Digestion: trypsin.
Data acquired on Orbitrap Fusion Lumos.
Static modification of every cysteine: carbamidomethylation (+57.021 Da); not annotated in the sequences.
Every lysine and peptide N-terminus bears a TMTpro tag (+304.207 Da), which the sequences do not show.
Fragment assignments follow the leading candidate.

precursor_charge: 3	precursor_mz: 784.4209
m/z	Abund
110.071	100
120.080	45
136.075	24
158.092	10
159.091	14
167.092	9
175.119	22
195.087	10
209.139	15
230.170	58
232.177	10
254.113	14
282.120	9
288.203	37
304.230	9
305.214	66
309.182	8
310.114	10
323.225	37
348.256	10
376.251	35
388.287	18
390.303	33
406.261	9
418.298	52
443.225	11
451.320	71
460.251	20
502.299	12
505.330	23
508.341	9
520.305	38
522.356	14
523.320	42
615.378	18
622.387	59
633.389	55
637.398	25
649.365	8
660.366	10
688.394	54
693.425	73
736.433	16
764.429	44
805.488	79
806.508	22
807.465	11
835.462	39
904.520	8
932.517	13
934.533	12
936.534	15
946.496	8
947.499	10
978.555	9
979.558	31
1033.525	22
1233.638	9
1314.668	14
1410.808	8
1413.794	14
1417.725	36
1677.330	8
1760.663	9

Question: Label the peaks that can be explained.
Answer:
175.12,y1
460.25,y4
660.37,y6
946.50,y9
1033.53,y10
1233.64,y12
1417.73,y14
520.31,b3
688.39,b5
835.46,b6
934.53,b7
158.09,y1-17
443.23,y4-17
502.30,b3-18
807.47,a6
120.08,Imm-F
305.21,cleaved tag

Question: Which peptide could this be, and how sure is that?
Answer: GGTPAFVPSSLSSQASLPTSR [very strong]
Likely co-fragmented peptide: LSQMPAWK (2+), giving y1 451.32, b2 505.33, b3 633.39, y2 637.40, b4 764.43, y4 805.49, b6 932.52, y5 936.53